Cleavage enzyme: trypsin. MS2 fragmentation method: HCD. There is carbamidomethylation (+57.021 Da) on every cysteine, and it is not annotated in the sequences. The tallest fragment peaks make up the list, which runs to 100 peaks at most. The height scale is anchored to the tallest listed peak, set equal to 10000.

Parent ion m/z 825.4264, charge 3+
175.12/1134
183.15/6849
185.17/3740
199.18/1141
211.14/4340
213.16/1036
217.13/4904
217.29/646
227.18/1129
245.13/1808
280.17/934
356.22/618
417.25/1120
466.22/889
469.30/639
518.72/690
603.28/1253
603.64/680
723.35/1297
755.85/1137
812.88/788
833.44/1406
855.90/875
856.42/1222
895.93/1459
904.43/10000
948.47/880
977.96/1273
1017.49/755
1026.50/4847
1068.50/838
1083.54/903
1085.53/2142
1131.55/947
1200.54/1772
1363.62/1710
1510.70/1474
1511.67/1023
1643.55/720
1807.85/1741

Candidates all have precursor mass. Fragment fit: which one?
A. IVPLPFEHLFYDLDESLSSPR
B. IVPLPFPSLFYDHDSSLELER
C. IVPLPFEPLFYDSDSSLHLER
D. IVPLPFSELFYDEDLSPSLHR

B

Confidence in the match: confident, 99%
Fragment assignments: 175.12 (y1) | 417.25 (y3) | 833.44 (y7) | 948.47 (y8) | 1085.53 (y9) | 1200.54 (y10) | 1363.62 (y11) | 1510.70 (y12) | 755.85 (y12(2+)) | 855.90 (y14(2+)) | 1807.85 (y15) | 904.43 (y15(2+)) | 977.96 (y16(2+)) | 1026.50 (y17(2+)) | 1131.55 (y19(2+)) | 213.16 (b2) | 466.22 (y8-17(2+)) | 1068.50 (y9-17) | 1017.49 (y17-18(2+)) | 185.17 (a2) | 183.15 (internal PL-28) | 211.14 (internal PL) | 217.13 (internal PF-28) | 245.13 (internal PF) | 356.22 (internal LEL)